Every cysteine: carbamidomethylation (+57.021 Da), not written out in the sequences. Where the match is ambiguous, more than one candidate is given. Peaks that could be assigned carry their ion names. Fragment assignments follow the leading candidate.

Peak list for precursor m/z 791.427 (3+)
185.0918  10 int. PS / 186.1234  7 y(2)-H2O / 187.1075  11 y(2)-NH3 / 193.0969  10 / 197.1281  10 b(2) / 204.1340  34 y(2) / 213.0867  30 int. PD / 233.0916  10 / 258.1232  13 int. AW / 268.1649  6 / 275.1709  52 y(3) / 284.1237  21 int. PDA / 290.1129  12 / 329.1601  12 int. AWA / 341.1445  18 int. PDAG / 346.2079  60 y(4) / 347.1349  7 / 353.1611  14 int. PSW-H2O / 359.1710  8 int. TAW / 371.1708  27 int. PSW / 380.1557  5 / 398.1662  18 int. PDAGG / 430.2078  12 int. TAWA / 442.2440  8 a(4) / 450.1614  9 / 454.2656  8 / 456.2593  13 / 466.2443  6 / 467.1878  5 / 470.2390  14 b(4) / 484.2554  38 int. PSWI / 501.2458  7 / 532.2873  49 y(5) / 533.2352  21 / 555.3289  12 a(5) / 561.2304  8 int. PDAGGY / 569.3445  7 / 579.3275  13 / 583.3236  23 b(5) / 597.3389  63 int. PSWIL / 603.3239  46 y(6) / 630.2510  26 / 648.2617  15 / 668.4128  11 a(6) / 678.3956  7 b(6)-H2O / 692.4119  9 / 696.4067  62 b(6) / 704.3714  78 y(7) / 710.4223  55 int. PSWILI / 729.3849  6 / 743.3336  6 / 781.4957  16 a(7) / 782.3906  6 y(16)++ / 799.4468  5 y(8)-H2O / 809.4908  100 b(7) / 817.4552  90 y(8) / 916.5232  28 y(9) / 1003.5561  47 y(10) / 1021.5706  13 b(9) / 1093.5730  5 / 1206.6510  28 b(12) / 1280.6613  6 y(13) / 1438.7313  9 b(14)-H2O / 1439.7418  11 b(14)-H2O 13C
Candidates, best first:
1) VPSWILIPDAGGYSVLTAWAAGK 0.99
PTMs: none | Calculated monoisotopic mass: 2371.2576 Da | Matched intensity: 85% | Order not shown by the fragments: V1-P2, S3-W4, P8-D9, G22-K23

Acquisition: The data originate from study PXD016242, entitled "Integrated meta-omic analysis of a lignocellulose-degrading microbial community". Sample conditions: organism: SEM1b microbial consortium (Ruminiclostridium thermocellum, Coprothermobacter proteolyticus, Methanothermobacter thermautotrophicus and others); material: cells from culture; medium: spruce cellulose medium; time: 18 h. Digestion: trypsin. The measurements used Q Exactive as the mass spectrometer and HCD for fragmentation.